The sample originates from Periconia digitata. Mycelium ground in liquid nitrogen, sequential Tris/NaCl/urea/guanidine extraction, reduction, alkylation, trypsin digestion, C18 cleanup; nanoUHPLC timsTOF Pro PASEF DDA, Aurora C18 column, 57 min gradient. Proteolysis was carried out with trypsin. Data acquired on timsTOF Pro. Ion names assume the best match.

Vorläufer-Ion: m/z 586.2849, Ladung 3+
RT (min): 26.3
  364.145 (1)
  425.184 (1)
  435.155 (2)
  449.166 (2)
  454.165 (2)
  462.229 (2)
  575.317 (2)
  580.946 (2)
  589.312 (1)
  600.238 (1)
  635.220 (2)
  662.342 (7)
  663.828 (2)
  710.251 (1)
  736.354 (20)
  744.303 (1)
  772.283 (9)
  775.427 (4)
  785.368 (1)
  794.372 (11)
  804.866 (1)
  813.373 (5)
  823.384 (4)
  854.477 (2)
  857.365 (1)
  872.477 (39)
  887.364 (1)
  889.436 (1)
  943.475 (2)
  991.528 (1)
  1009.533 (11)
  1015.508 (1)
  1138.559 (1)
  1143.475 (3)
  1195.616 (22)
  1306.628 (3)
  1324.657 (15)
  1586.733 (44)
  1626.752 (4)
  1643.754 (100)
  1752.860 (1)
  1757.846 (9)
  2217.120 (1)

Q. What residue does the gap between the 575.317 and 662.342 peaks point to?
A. The two peaks differ by 87.025; this matches serine (S), residue mass 87.032.

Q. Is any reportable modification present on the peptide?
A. No modifications to list.

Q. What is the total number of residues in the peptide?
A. The peptide has 16 residues.

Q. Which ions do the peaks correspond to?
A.
int(GDFE) 449.17
y4 462.23
y5 575.32
y6 662.34
y13++ 736.35
y7 775.43
y14-NH3++ 785.37
y15-H2O++ 813.37
y8-H2O 854.48
y8 872.48
y9-H2O 991.53
y9 1009.53
y12-H2O 1306.63
y12 1324.66
y14 1586.73
y15 1643.75

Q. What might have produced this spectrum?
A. LGDFEGEHPLSISEAR
Probability correct: 99%
Runners-up: nothing close